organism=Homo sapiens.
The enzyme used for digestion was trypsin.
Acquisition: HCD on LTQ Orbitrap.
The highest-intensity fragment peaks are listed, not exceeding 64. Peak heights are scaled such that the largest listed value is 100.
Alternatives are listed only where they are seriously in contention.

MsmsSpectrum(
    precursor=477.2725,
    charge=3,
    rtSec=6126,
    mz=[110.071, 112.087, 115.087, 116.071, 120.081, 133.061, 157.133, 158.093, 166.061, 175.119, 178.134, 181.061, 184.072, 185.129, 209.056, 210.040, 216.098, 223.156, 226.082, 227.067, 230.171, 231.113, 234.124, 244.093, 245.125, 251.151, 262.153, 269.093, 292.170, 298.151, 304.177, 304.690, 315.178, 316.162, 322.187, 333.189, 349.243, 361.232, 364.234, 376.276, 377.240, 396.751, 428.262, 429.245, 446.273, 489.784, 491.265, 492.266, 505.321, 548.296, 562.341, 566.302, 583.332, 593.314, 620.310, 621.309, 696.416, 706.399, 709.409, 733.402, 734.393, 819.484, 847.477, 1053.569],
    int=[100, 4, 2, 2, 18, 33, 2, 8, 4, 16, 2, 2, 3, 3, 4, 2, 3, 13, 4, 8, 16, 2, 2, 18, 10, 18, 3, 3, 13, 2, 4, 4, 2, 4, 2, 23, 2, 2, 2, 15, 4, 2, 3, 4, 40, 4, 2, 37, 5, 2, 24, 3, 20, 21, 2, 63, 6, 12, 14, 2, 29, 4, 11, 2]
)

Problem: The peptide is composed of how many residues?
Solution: Length: 10 residues.

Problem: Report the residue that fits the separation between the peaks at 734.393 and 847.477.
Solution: Between the peaks lies a gap of 113.084, matching leucine or isoleucine (L/I), for which the residue mass is 113.084.

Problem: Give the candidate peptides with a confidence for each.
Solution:
1) (tmt)-FDELLHLASR	99%

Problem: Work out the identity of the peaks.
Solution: 110.071: immonium H, 112.087: immonium R-NH3, 120.081: immonium F, 157.133: int. LA-CO, 158.093: y1-NH3, 175.119: y1, 185.129: int. LA, 223.156: int. LH-CO, 230.171: intact tag, 245.125: y2-NH3, 251.151: int. LH, 262.153: y2, 292.170: y5 2+, 315.178: y3-H2O, 316.162: y3-NH3, 322.187: int. HLA, 333.189: y3, 349.243: a1, 364.234: int. LLH, 377.240: b1, 428.262: y4-H2O, 429.245: y4-NH3, 446.273: y4, 492.266: b2, 566.302: y5-NH3, 583.332: y5, 593.314: a3, 621.309: b3, 696.416: y6, 706.399: a4, 734.393: b4, 819.484: a5, 847.477: b5, 1053.569: y9